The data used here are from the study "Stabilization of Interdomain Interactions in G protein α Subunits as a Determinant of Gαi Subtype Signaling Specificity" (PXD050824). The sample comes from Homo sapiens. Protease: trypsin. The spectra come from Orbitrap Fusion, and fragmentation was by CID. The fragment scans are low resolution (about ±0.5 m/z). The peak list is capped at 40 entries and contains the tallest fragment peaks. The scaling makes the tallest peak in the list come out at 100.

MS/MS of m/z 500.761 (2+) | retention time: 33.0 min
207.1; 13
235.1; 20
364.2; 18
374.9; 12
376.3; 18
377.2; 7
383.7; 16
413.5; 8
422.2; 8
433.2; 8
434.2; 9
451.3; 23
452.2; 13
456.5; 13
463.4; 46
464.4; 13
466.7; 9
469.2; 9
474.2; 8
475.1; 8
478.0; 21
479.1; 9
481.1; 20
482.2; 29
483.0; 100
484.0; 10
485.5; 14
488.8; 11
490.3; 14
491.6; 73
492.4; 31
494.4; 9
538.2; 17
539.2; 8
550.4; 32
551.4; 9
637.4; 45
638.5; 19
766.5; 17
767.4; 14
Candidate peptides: {"YAESSSK[TMT6plex]": "very strong"}
Calculated mass: 999.5076 Da
Matched intensity: 48%
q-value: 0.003
Observed mass: 999.507 Da
Peak assignments: a2 207.1; b2 235.1; b3 364.2; y1 376.3; b4-H2O 433.2; b4 451.3; y2 463.4; y2+i 464.4; prec-H2O²⁺ 491.6; b5 538.2; b5+i 539.2; y3 550.4; y3+i 551.4; y4 637.4; y4+i 638.5; y5 766.5